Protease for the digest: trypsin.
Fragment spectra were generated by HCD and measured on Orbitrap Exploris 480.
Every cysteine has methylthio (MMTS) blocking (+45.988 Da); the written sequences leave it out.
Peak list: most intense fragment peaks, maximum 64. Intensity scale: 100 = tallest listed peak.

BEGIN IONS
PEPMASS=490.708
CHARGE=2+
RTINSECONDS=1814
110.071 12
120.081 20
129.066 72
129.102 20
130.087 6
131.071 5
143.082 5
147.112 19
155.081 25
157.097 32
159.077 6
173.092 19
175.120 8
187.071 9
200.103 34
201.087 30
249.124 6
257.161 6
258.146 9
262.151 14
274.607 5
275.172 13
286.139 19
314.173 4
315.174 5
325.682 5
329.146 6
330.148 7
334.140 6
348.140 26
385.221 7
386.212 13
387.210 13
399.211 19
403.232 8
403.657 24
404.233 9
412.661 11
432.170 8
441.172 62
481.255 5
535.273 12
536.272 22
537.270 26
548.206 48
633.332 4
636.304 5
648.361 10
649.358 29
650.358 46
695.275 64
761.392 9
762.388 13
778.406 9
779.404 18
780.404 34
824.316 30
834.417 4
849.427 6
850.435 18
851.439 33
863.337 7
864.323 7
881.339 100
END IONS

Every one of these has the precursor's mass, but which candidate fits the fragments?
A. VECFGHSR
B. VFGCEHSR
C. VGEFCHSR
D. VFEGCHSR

Chosen: C (VGEFCHSR).

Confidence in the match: very strong
Fragment assignments:
175.120,y1
262.151,y2
399.211,y3
548.206,y4
274.607,y4²⁺
695.275,y5
348.140,y5²⁺
824.316,y6
412.661,y6²⁺
881.339,y7
441.172,y7²⁺
157.097,b2
286.139,b3
403.657,b7²⁺
863.337,y7-H2O
864.323,y7-NH3
432.170,y7-H2O²⁺
129.102,a2
258.146,a3
159.077,GE-CO internal
187.071,GE internal
334.140,GEF internal
110.071,imm. H
120.081,imm. F